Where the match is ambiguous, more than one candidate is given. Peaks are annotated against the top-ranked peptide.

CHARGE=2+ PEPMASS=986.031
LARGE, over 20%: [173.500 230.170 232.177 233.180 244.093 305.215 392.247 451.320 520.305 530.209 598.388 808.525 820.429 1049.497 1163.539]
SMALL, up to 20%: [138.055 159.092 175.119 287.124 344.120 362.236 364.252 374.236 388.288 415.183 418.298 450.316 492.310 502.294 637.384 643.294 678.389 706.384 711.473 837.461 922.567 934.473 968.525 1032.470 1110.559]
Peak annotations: y1 +K(+304.21) 451.320; y2 +F 598.388; y3 +L 711.473; y4 +P 808.525; y5 +N 922.567; b1 +(+304.21)-S 392.247; b2 +Q 520.305; b3 +W 706.384; b4 +N 820.429; b5 +N 934.473; b6 +D 1049.497; b7 +N 1163.539; b2-H2O 502.294; b6-NH3 1032.470; a1 364.252; a2 492.310; a3 678.389; internal NND 344.120; immonium W 159.092; cleaved tag 305.215
What it could be:
- (+304.21)-SQWNNDNPLFK(+304.21) (very strong, 99%)
Modified residues: a TMTpro tag on the N-terminus and a TMTpro tag on K11
Elemental formula: C77[13C]14H137N19[15N]4O25
Share of listed intensity explained: 62%
Bonds covered: 10 of 10
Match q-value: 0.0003
From protein: Integrin beta (Itgb2, A0A9K3Y824)
Species: Rattus norvegicus
Order taken from the database: none

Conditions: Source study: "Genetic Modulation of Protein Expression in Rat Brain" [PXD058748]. The sample comes from Rattus norvegicus. Sample conditions: material: whole brain. Enzymatic digestion was performed using trypsin. Acquired on Orbitrap Fusion with HCD.